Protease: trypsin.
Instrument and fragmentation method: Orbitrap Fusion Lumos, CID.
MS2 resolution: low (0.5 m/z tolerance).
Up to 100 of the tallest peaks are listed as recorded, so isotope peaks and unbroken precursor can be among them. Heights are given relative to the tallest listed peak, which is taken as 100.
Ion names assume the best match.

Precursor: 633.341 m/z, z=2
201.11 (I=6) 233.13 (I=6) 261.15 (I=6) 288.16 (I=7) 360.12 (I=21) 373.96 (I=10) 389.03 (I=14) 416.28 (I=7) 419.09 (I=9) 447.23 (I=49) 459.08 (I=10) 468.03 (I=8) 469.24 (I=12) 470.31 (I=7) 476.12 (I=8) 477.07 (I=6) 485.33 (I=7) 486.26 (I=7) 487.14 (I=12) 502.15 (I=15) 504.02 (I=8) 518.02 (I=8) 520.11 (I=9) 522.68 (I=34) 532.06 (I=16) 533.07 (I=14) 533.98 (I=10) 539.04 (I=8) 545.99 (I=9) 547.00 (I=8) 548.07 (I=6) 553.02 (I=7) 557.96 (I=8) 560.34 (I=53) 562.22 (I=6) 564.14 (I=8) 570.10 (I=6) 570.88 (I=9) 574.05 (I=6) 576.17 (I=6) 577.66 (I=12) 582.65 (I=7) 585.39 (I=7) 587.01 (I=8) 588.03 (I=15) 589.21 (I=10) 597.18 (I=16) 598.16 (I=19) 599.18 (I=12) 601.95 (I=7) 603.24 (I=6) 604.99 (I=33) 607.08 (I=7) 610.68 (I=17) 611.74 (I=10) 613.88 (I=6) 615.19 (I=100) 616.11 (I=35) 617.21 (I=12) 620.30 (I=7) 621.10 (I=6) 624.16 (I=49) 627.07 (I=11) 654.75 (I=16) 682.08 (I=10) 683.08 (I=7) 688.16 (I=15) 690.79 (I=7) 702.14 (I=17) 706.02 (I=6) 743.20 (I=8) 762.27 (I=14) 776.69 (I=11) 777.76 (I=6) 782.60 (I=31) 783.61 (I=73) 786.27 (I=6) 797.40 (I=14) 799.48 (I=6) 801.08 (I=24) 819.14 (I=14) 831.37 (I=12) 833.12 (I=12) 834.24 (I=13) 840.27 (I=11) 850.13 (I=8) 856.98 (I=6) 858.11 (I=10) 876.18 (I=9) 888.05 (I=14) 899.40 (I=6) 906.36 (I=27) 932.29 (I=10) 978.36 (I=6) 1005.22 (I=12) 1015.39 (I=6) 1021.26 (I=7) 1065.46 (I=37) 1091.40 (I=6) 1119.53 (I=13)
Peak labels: 360.12 (y3), 447.23 (y4), 560.34 (y5), 831.37 (y8), 416.28 (y8^2+), 978.36 (y9), 1065.46 (y10), 201.11 (b2), 288.16 (b3), 564.14 (b5), 906.36 (b9), 1119.53 (b11), 688.16 (b7-18), 624.16 (prec-18^2+)
Putative peptide: SISFEAALSNVK
Confidence: secure, 99%
Cleavages seen: 8 of 11; Stretches of unproven order: S1-I2, N10-V11